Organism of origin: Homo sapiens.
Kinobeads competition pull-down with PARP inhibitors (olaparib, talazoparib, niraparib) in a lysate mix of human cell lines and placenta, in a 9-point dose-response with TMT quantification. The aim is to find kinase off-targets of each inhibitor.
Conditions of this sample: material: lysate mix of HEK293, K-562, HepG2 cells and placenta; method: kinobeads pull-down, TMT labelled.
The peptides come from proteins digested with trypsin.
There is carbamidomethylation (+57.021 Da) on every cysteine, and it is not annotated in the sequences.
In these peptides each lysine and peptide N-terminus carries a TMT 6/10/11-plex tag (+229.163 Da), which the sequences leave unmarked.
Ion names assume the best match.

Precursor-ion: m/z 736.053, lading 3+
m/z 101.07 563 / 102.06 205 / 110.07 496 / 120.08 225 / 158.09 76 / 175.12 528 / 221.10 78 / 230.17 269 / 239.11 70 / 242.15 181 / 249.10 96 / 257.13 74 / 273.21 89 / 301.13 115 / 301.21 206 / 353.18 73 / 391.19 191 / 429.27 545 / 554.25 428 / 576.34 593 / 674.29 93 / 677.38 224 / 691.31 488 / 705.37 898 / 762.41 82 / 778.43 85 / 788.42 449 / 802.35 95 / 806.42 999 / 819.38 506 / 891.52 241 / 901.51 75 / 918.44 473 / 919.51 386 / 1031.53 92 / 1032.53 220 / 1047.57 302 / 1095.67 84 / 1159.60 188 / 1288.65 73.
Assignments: y1 +R at 175.12; y3 +SE at 391.19; y4 +Y at 554.25; y5 +H at 691.31; y6 +Q at 819.38; y7 +V at 918.44; y8 +L at 1031.53; y9 +Q at 1159.60; b1 +A at 301.21; b2 +Q at 429.27; b3 +F at 576.34; b4 +E at 705.37; b5 +T at 806.42; b6 +L at 919.51; b7 +Q at 1047.57; y1-NH3 at 158.09; y5-NH3 at 674.29; y6-NH3 at 802.35; b5-H2O at 788.42; b6-H2O at 901.51; a1 at 273.21; a4 at 677.38; a5 at 778.43; a6 at 891.52; internal-LQ at 242.15; internal-QQ at 257.13; internal-HY at 301.13; immonium Q at 101.07; immonium E at 102.06; immonium H at 110.07; immonium F at 120.08; tag ion at 230.17
ID: AQFETLQQLVQHYSER
Confidence: almost certain, 99%
Mods: only the fixed ones; Theoretical neutral mass: 2205.1381 Da; Share of listed intensity explained: 93%; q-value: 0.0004; From protein: Tyrosine-protein kinase Fyn (FYN, P06241); Residues the ladder does not order: S14-E15